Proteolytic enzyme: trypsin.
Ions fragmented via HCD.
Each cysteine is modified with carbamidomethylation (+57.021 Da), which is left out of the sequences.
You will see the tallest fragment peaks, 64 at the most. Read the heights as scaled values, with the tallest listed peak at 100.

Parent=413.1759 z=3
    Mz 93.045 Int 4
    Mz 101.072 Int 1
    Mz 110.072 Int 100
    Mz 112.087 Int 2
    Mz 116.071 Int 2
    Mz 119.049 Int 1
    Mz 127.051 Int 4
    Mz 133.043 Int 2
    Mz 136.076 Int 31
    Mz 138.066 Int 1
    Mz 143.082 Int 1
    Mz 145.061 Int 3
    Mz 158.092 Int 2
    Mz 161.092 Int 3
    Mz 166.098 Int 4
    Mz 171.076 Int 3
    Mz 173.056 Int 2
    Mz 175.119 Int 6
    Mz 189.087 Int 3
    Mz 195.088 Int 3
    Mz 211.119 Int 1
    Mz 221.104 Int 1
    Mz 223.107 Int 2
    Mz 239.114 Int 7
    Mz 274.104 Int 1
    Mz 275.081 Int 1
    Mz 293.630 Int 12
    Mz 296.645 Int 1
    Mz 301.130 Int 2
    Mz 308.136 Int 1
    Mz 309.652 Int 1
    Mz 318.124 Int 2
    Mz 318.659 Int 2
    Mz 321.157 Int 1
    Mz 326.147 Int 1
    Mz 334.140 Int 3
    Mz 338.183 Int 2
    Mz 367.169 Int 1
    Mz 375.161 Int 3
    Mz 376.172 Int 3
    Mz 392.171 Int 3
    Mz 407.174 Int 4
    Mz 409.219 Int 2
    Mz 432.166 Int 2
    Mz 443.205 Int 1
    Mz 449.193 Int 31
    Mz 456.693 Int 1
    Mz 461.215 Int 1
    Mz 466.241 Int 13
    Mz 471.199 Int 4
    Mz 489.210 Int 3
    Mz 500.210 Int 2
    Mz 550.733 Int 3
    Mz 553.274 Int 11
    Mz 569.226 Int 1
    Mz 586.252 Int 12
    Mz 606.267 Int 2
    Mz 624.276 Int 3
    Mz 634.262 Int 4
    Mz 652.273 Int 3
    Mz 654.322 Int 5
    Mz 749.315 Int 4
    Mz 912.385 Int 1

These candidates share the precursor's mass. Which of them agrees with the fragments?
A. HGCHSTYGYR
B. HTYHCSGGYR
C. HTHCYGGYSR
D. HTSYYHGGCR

D, i.e. HTSYYHGGCR. Matched b and y ions stand at 4 for A, 5 for B, 5 for C and 15 for D.

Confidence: probable
Ion assignments: 110.07 imm. H, 449.19 y(4), 136.08 imm. Y, 586.25 y(5), 293.63 y(5)^2, 239.11 b(2), 175.12 y(1), 749.32 y(6), 634.26 b(5)-H2O, 407.17 p-H2O^3, 471.20 b(4)-H2O, 195.09 int. HG, 489.21 b(4), 392.17 y(3), 171.08 int. TS-H2O, 189.09 int. TS, 652.27 b(5), 624.28 a(5), 161.09 int. TS-CO, 550.73 y(9)^2, 375.16 y(6)^2, 432.17 y(4)-NH3, 500.21 y(8)^2, 112.09 imm. R-NH3, 133.04 imm. C(cam), 318.12 y(2)-NH3, 301.13 int. YH, 158.09 y(1)-NH3, 461.22 a(4), 275.08 int. GGC, 569.23 y(5)-NH3, 308.14 b(3)-H2O, 456.69 y(7)^2, 221.10 b(2)-H2O, 912.39 y(7), 326.15 b(3), 211.12 a(2)
Probable co-eluting peptide: GDTSGAYR [z=2] - 173.06 b(2), 274.10 b(3), 338.18 y(2), 409.22 y(3), 466.24 y(4), 553.27 y(5), 654.32 y(6)